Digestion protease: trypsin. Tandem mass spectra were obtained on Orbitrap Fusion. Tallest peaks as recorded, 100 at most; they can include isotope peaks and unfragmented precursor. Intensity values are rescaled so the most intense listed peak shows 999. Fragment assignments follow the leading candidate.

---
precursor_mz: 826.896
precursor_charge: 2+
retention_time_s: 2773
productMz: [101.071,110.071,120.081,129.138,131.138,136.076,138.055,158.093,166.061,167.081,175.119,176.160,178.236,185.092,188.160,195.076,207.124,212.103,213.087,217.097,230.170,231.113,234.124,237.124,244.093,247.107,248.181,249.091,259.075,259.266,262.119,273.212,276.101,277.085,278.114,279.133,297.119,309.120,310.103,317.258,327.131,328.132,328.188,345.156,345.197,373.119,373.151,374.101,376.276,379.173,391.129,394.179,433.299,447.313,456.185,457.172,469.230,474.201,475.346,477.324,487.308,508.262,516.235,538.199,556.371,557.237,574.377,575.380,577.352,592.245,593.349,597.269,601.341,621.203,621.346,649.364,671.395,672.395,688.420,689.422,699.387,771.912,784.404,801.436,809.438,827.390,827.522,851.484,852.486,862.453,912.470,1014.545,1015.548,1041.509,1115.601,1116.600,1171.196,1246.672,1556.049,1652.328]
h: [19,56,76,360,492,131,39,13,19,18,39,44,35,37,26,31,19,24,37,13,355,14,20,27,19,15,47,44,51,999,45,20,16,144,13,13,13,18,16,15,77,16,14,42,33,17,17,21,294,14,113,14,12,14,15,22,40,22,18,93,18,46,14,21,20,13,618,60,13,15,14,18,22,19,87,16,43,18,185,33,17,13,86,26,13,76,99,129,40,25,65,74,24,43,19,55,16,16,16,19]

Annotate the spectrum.
376.276 -> y1 | 477.324 -> y2 | 574.377 -> y3 | 688.420 -> y4 | 851.484 -> y5 | 1014.545 -> y6 | 1115.601 -> y7 | 277.085 -> b2 | 391.129 -> b3 | 538.199 -> b4 | 556.371 -> y3-H2O | 671.395 -> y4-NH3 | 213.087 -> b2-CH4SO | 259.075 -> b2-H2O | 327.131 -> b3-CH4SO | 373.119 -> b3-H2O | 374.101 -> b3-NH3 | 474.201 -> b4-CH4SO | 249.091 -> a2 | 120.081 -> immonium F | 136.076 -> immonium Y | 230.170 -> tag ion | 129.138 -> reporter ion | 131.138 -> reporter ion | 328.132 -> b3-CH4SO 13C | 575.380 -> y3 13C | 672.395 -> y4-NH3 13C | 689.422 -> y4 13C | 852.486 -> y5 13C | 1015.548 -> y6 13C

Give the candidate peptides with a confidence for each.
M[+15.9949]ENFTYYNPTK[+229.1629] (almost certain)

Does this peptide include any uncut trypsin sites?
None.

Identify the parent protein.
Probable NADH-dependent butanol dehydrogenase 2 (yugK, O05240), residues 1 to 11.